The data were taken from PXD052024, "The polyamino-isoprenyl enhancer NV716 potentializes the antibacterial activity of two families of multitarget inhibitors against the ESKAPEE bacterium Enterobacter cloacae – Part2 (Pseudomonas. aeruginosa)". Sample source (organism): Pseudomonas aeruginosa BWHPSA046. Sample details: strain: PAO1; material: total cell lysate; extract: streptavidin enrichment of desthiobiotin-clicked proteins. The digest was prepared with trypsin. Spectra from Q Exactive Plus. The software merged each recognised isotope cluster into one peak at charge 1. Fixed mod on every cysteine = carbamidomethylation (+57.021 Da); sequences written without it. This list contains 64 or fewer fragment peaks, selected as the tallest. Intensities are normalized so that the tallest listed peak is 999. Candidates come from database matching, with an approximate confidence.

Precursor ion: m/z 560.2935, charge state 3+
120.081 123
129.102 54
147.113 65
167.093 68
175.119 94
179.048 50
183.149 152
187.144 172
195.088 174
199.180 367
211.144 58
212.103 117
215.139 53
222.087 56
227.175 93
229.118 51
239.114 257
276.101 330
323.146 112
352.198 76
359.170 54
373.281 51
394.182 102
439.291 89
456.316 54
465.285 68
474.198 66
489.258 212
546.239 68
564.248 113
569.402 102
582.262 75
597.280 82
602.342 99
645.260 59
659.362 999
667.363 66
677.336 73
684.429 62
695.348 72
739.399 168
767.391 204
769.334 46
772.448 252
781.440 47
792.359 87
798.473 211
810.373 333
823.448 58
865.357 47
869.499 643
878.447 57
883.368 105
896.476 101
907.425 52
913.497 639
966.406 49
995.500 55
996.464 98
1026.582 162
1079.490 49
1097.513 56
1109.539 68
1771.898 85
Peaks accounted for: 167.093 = a2, 175.119 = y1, 183.149 = int PL-CO, 187.144 = int TL-CO, 195.088 = b2, 211.144 = int PL, 215.139 = int TL, 229.118 = int LD, 323.146 = b3, 394.182 = b4, 489.258 = y3, 564.248 = b6-H2O, 582.262 = b6, 602.342 = y4, 659.362 = y5, 677.336 = b7-H2O, 695.348 = b7, 772.448 = y6, 792.359 = b8-H2O, 810.373 = b8, 869.499 = y7, 907.425 = b9
First choice: GHQASTLDPLGLWQR (0.99)
Formula: C74H115N23O22
Share of listed intensity explained: 46%
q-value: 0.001
Observed mass: 1677.859 Da
Order not fixed by the main ion series: G1-H2, S5-T6, W13-Q14